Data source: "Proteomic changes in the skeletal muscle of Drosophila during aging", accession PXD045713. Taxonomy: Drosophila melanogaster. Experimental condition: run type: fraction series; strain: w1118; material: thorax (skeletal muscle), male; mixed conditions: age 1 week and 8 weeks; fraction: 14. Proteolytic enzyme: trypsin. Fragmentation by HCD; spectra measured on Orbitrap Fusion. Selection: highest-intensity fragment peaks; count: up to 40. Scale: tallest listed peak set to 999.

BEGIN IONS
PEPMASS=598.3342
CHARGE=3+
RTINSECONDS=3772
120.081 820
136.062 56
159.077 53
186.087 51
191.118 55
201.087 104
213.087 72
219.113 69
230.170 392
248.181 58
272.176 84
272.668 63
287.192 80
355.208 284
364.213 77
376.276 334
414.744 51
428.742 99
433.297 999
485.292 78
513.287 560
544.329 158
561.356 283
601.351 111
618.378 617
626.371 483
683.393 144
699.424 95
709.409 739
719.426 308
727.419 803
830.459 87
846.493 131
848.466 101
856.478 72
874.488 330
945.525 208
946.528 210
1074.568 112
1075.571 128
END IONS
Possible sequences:
1. [TMT6plex]-GPELTFAETGQGK[TMT6plex], 99%
Formula: C74[13C]8H131N17[15N]2O25
Mass error: +2.0 ppm
Bonds covered: 11 of 12
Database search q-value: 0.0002
From protein: Axotactin (axo, M9PE65)
Residues: 230-242
Organism: Drosophila melanogaster
Neutral mass: 1791.981 Da
Order not shown by the fragments: P2-E3
Peaks accounted for: 376.276 y_1 +K[TMT6plex], 433.297 y_2 +G, 561.356 y_3 +Q, 618.378 y_4 +G, 719.426 y_5 +T, 848.466 y_6 +E, 287.192 b_1 +[TMT6plex]-G, 513.287 b_3 +PE, 626.371 b_4 +L, 727.419 b_5 +T, 874.488 b_6 +F, 945.525 b_7 +A, 1074.568 b_8 +E, 544.329 y_3-NH3, 272.668 y_3-NH3++, 601.351 y_4-NH3, 830.459 y_6-H2O, 709.409 b_5-H2O, 856.478 b_6-H2O, 485.292 a_3, 699.424 a_5, 846.493 a_6, 159.077 internal TG, 186.087 internal GQ, 191.118 internal FA-CO, 201.087 internal AE, 219.113 internal FA, 120.081 imm. F, 230.170 intact tag, 946.528 b_7 isotope, 1075.571 b_8 isotope